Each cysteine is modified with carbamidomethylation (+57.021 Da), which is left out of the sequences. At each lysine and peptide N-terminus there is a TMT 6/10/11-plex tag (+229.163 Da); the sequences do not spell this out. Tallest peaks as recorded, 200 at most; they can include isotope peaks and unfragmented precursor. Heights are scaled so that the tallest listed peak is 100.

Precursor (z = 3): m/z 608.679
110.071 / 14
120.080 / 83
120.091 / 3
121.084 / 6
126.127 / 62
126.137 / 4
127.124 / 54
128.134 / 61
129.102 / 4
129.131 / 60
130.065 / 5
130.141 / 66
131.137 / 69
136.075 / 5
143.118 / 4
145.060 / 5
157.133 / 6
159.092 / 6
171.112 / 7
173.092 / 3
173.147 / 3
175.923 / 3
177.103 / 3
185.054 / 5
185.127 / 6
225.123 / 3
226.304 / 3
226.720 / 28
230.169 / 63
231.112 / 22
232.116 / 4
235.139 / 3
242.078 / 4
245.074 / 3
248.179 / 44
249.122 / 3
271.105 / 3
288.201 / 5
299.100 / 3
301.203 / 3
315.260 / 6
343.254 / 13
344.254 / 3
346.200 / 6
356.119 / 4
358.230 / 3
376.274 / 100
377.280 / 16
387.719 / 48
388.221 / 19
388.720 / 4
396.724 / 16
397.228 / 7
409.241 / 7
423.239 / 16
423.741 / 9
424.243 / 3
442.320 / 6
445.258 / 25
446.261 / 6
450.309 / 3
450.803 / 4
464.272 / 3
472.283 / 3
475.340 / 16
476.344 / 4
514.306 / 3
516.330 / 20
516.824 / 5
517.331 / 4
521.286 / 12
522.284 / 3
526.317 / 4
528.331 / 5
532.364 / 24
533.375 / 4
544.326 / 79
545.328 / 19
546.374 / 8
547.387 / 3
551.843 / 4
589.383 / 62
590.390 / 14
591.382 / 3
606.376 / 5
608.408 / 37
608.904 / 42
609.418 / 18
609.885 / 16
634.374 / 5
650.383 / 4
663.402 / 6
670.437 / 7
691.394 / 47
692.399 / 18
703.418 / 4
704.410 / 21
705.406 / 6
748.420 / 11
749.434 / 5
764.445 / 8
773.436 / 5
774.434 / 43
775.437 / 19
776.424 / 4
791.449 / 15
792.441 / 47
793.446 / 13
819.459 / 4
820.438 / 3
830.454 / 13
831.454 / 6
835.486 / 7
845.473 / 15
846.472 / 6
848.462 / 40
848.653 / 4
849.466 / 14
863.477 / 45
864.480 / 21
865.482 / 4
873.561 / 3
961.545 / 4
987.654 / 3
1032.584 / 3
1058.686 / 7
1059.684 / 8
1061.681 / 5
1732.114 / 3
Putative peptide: AGSVFTALGSDGGVK
P(correct): 99%
Molecular formula: C75[13C]8H136N18[15N]2O25
Intensity explained: 71%
Cleavages seen: 14 of 14
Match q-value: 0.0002
Protein match: AT4g27450/F27G19_50 (At4g27450, Q93V62)
Residues: 144-158
Taxon: Arabidopsis thaliana
Residues whose order the peaks leave open: none
Fragment matches: 120.080 -> imm. F | 121.084 -> imm. F isotope | 126.127 -> reporter ion | 127.124 -> reporter ion | 128.134 -> reporter ion | 129.131 -> reporter ion | 130.141 -> reporter ion | 131.137 -> reporter ion | 143.118 -> internal-LG-CO | 145.060 -> internal-GS | 157.133 -> internal-AL-CO | 171.112 -> internal-LG | 173.092 -> internal-TA | 185.127 -> internal-AL | 230.169 -> whole tag | 231.112 -> internal-FT-H2O | 232.116 -> internal-FT-H2O isotope | 249.122 -> internal-FT | 301.203 -> b1+ | 358.230 -> b2+ | 376.274 -> y1+ | 377.280 -> y1+ isotope | 445.258 -> b3+ | 446.261 -> b3+ isotope | 475.340 -> y2+ | 476.344 -> y2+ isotope | 516.330 -> a4+ | 517.331 -> a4+ isotope | 526.317 -> b4-H2O+ | 532.364 -> y3+ | 533.375 -> y3+ isotope | 544.326 -> b4+ | 545.328 -> b4+ isotope | 589.383 -> y4+ | 590.390 -> y4+ isotope | 663.402 -> a5+ | 691.394 -> b5+ | 692.399 -> b5+ isotope | 704.410 -> y5+ | 705.406 -> y5+ isotope | 764.445 -> a6+ | 773.436 -> y6-H2O+ | 774.434 -> b6-H2O+ | 775.437 -> b6-H2O+ isotope | 791.449 -> y6+ | 792.441 -> b6+ | 793.446 -> b6+ isotope | 830.454 -> y7-H2O+ | 831.454 -> y7-H2O+ isotope | 835.486 -> a7+ | 845.473 -> b7-H2O+ | 846.472 -> b7-H2O+ isotope | 848.462 -> y7+ | 849.466 -> y7+ isotope | 863.477 -> b7+ | 864.480 -> b7+ isotope | 865.482 -> b7+ 2nd isotope | 961.545 -> y8+ | 1032.584 -> y9+

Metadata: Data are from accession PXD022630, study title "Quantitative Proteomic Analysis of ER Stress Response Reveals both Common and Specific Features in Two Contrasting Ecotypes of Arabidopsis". Sample source (organism): Arabidopsis thaliana. Whole 9-day-old seedlings treated 12 h with 5 µg/mL tunicamycin or untreated; urea lysis, TCA precipitation, trypsin digestion, TMT labelling, high-pH reverse-phase fractionation, nanoLC-MS/MS on Q Exactive Plus. Sample conditions: material: whole seedlings. enzyme=trypsin. Fragmented using HCD.